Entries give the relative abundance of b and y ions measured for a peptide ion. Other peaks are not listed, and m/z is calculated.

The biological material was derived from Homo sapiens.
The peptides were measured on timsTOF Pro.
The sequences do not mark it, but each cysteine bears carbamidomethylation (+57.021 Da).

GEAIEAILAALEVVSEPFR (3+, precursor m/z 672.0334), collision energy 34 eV
1) 258.108=57% <b(3)>
2) 419.240=54% <y(3)>
3) 500.235=100% <b(5)>
4) 635.315=40% <y(5)>
5) 734.383=44% <y(6)>
6) 833.452=94% <y(7)>
7) 868.477=15% <b(9)>
8) 962.494=11% <y(8)>
9) 1075.578=27% <y(9)>
10) 1217.652=99% <y(11)>

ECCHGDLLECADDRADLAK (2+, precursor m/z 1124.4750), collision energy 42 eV
1) 587.170=100% <b(4)>
2) 673.399=81% <y(6)>
3) 759.219=63% <b(6)>
4) 788.426=15% <y(7)>
5) 985.387=15% <b(8)>
6) 1575.551=50% <b(13)>

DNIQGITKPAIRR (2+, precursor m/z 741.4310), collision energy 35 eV
1) 230.077=78% <b(2)>
2) 528.241=94% <b(5)>
3) 612.394=20% <y(5)>
4) 641.325=100% <b(6)>
5) 742.373=82% <b(7)>
6) 841.537=86% <y(7)>
7) 1011.642=100% <y(9)>
8) 1139.701=43% <y(10)>
9) 1307.743=41% <b(12)>